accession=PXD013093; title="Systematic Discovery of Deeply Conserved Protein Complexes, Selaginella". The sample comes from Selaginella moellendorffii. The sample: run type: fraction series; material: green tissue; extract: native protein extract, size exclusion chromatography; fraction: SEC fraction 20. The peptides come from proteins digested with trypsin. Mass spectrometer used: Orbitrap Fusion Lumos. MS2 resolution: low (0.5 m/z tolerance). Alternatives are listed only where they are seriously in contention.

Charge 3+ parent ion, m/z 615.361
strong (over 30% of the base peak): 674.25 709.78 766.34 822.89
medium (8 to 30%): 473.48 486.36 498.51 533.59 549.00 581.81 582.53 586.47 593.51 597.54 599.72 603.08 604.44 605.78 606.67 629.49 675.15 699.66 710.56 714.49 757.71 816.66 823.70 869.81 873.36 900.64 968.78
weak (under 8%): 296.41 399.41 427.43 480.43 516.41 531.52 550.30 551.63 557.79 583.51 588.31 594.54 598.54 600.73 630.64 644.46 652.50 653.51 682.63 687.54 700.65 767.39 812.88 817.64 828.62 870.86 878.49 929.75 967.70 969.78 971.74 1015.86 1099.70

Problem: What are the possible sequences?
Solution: VTLLAIAPHWLPM(+15.99)PLR
Confidence: confident
Alternatives: n/a

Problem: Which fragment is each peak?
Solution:
y5	629.49
y8^2	533.59
y9^2	581.81
y11^2	674.25
y12^2	709.78
y12^3	473.48
y13^2	766.34
y14^2	822.89
y14^3	549.00
y15^2	873.36
b4	427.43
b5	498.51
b7	682.63
b6-H2O	593.51